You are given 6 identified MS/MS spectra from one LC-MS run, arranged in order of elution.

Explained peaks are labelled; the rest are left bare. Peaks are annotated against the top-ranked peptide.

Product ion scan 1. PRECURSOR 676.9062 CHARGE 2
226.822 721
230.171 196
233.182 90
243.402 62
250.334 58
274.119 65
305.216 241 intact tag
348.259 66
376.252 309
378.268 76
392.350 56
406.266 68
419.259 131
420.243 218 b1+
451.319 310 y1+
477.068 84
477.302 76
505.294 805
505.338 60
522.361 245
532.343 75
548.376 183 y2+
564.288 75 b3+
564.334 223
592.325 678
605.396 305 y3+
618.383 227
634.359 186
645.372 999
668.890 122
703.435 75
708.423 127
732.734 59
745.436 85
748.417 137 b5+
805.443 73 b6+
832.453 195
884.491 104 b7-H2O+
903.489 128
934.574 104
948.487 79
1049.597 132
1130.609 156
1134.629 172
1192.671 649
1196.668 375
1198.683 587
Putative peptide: [TMTpro]-DGSLAGPK[TMTpro] - 0.90

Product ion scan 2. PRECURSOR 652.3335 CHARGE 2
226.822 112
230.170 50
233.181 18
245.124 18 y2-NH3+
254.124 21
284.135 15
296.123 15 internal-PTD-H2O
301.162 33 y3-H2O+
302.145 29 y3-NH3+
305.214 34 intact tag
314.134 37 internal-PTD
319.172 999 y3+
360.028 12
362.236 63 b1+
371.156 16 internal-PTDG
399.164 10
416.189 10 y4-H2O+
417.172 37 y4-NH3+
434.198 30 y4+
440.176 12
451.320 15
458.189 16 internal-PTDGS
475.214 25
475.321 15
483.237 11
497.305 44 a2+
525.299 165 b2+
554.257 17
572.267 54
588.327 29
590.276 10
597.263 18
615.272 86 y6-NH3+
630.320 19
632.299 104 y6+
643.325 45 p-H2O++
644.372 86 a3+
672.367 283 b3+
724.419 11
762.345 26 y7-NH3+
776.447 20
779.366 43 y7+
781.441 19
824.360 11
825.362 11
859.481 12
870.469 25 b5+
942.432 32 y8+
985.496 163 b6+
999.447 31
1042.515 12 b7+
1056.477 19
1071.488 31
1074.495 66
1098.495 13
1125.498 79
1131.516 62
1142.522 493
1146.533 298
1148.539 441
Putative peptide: [TMTpro]-GYFPTDGSR - 0.99

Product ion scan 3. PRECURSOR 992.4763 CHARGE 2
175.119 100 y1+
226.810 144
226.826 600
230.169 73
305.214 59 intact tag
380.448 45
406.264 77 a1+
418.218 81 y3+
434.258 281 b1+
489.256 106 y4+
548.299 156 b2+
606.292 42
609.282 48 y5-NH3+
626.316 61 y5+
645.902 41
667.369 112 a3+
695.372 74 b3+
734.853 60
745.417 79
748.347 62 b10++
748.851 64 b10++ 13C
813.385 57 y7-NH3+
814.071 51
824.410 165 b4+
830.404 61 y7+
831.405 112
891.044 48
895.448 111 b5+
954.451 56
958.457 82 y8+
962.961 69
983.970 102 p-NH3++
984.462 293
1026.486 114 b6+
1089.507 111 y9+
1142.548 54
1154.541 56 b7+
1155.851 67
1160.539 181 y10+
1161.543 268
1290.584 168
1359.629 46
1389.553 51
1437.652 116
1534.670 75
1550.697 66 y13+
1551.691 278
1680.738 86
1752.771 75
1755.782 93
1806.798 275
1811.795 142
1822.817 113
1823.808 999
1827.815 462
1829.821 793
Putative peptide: [TMTpro]-ENFEAMQGFHAGWR - 0.99

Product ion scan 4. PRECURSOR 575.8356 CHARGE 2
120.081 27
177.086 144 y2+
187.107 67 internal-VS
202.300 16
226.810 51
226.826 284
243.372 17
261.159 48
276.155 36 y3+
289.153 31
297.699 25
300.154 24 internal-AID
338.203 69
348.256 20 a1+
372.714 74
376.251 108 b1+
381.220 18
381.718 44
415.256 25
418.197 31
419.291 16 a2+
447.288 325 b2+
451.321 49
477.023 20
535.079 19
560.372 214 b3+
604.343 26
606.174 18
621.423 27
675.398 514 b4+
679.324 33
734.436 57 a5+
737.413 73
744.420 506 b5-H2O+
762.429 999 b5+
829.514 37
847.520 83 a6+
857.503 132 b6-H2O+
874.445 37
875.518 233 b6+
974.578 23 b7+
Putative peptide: [TMTpro]-AAIDSIVSA - 0.99

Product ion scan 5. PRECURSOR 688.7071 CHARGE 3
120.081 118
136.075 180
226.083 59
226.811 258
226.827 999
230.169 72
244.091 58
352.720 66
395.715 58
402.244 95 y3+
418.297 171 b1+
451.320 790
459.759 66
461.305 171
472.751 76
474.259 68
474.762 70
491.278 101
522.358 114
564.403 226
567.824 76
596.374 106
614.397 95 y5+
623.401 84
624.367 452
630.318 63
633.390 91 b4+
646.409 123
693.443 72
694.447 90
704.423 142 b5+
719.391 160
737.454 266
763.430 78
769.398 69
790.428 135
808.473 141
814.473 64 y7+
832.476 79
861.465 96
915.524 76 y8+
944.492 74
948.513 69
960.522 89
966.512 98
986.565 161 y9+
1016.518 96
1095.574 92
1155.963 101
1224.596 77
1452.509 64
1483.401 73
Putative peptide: [TMTpro]-LASGANEMATAELVLNR - 0.90
Probable second peptide in the scan: [TMTpro]-EGIDAATFDFATAK[TMTpro] (3+, m/z 689.04): 451.32 -> y1+ | 491.28 -> b2+ | 522.36 -> y2+ | 623.40 -> y3+ | 719.39 -> b4+ | 790.43 -> b5+ | 861.47 -> b6+ | 1224.60 -> b9+

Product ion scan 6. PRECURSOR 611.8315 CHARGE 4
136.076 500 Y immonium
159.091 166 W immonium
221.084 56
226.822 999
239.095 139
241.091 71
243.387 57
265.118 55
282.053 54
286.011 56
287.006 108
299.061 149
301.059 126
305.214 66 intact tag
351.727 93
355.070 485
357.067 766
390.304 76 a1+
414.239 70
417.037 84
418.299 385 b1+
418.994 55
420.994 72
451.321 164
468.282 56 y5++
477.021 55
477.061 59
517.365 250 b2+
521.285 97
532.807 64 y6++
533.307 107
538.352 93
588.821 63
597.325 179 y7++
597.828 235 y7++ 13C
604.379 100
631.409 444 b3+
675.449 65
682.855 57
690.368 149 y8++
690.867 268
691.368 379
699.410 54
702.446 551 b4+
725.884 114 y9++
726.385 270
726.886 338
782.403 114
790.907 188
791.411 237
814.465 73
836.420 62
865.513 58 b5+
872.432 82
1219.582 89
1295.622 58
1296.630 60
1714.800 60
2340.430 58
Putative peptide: [TMTpro]-IVNAYEAWEEAEQK[TMTpro]R - 0.99

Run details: Digested with trypsin. Data were collected on Orbitrap Fusion Lumos.